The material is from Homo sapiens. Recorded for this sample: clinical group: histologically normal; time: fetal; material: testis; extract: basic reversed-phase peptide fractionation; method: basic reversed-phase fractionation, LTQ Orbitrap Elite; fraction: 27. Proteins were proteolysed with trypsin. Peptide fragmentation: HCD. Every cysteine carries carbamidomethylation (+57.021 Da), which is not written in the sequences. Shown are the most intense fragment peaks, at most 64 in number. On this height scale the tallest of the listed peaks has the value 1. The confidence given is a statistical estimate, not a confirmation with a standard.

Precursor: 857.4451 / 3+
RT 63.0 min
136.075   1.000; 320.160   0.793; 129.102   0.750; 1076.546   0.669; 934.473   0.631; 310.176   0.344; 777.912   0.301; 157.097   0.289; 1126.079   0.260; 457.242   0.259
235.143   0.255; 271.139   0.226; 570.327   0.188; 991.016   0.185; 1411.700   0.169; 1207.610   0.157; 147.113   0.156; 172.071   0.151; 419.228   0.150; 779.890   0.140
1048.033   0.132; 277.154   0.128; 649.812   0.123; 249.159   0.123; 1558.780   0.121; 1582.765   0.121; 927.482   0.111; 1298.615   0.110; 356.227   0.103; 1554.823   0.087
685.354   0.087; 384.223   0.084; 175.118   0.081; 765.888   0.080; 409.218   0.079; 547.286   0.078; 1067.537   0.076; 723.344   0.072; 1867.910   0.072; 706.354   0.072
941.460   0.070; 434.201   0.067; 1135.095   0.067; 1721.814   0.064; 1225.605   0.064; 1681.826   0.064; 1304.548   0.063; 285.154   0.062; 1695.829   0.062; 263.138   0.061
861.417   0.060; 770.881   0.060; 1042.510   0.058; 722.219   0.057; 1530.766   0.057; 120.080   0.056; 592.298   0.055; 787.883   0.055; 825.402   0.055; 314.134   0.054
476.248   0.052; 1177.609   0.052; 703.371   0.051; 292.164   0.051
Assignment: [+43.0058]-IYVGNLPTDVREKDLEDLFYK
Probability correct: 99%
Other candidates: -
Mods: carbamylation on the N-terminus | Error: +2.7 ppm | Matched intensity: 77% | Protein: Serine/arginine-rich splicing factor 9 (SRSF9, Q13242) | Position in protein: 16-36 | Species: Homo sapiens | Precursor neutral mass: 2569.313 Da
Fragment assignments: [(120.080, "F immonium"), (129.102, "a1"), (136.075, "Y immonium"), (147.113, "y1"), (157.097, "b1"), (172.071, "int(GN)"), (235.143, "int(YV-CO)"), (263.138, "int(YV)"), (271.139, "int(VGN)"), (277.154, "y4-NH3^2"), (285.154, "int(GNL)"), (292.164, "a2"), (310.176, "y2"), (314.134, "int(PTD)"), (320.160, "b2"), (384.223, "int(VGNL)"), (419.228, "b3"), (434.201, "int(YVGN)"), (457.242, "y3"), (476.248, "b4"), (570.327, "y4"), (685.354, "y5"), (703.371, "b6"), (777.912, "y12^2"), (927.482, "y7"), (934.473, "y15^2"), (991.016, "y16^2"), (1042.510, "y8"), (1048.033, "y17^2"), (1067.537, "y18-H2O^2"), (1076.546, "y18^2"), (1126.079, "y19^2"), (1207.610, "y20^2"), (1554.823, "y12")]